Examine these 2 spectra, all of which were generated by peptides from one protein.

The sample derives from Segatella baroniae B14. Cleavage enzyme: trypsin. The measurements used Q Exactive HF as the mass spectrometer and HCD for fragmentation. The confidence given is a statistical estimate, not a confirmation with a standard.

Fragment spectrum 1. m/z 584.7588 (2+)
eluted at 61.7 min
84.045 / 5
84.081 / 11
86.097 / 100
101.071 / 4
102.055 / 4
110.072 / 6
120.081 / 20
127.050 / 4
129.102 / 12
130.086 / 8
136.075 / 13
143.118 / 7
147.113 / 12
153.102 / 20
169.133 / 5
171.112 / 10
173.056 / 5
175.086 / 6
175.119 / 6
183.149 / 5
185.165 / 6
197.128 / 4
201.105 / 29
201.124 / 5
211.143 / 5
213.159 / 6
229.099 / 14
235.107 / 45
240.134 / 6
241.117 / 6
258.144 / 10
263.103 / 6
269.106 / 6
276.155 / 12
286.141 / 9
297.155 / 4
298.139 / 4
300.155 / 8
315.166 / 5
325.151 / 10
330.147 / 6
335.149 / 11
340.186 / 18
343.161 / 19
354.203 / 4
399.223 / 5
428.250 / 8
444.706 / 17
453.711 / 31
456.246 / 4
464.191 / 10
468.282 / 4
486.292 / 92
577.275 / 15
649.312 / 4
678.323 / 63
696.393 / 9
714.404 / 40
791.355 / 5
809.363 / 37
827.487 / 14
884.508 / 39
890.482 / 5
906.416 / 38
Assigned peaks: {"y1": 175.119, "y2": 335.149, "y3": 464.191, "y4": 577.275, "y5": 678.323, "y6": 809.363, "y7": 906.416, "y7++": 453.711, "b2": 263.103, "y6-H2O": 791.355, "y7-H2O++": 444.706, "a2": 235.107, "internal PM-CO": 201.105, "internal PM": 229.099, "internal PMT": 330.147, "E-H2O immonium": 84.045, "L/I immonium": 86.097, "E immonium": 102.055, "F immonium": 120.081}
Candidate sequences:
* DFPMTLEC[+57.0215]R 0.99
Further peaks fit a co-eluting peptide: GDLGIEVPIEK, 2+, precursor 585.32. Ions: y1 147.113, b2 173.056, y2 276.155, b3 286.141, b4 343.161, b5 456.246, y4 486.292, y6 714.404, y7 827.487, y8 884.508

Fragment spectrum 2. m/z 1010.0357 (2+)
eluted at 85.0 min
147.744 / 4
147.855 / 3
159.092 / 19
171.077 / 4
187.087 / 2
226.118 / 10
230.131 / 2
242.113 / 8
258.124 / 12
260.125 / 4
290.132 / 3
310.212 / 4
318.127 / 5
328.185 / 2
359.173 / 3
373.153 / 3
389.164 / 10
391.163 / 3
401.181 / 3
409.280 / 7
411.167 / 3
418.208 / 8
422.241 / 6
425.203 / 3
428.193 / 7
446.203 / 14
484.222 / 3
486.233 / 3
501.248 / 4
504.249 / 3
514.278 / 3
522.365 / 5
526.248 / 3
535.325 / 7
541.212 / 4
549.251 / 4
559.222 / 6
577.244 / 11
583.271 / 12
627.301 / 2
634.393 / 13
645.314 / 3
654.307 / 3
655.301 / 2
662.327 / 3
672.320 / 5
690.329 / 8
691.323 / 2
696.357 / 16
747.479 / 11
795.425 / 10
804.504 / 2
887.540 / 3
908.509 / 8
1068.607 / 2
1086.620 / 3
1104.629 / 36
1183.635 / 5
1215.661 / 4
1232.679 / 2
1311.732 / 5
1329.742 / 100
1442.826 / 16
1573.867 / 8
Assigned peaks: {"y3": 425.203, "y4": 526.248, "y5": 583.271, "y6": 696.357, "y7": 795.425, "y8": 908.509, "y10": 1104.629, "y11": 1232.679, "y12": 1329.742, "y13": 1442.826, "y14": 1573.867, "b3": 260.125, "b4": 446.203, "b5": 577.244, "b6": 690.329, "y10-H2O": 1086.620, "y11-NH3": 1215.661, "y12-H2O": 1311.732, "b2-H2O": 171.077, "b3-H2O": 242.113, "b4-H2O": 428.193, "b6-H2O": 672.320, "a4": 418.208, "a5": 549.251, "internal PQ": 226.118, "internal AW-CO": 230.131, "internal AW": 258.124, "internal WM-CO": 290.132, "internal PVL": 310.212, "internal WM": 318.127, "internal TAW": 359.173, "internal AWM": 389.164, "internal PVLV": 409.280, "internal PQPV": 422.241, "internal PVLVI": 522.365, "internal PQPVL": 535.325, "internal PQPVLV": 634.393, "W immonium": 159.092}
Candidate sequences:
* STAWMLPQPVLVIGTYDK 0.99

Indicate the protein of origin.
Putative flavin reductase domain protein (PBR_1279, D8DTM8).

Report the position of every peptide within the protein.
STAWMLPQPVLVIGTYDK (31-48), DFPMTLECR (135-143).

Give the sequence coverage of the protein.
13% (27 of 212 residues).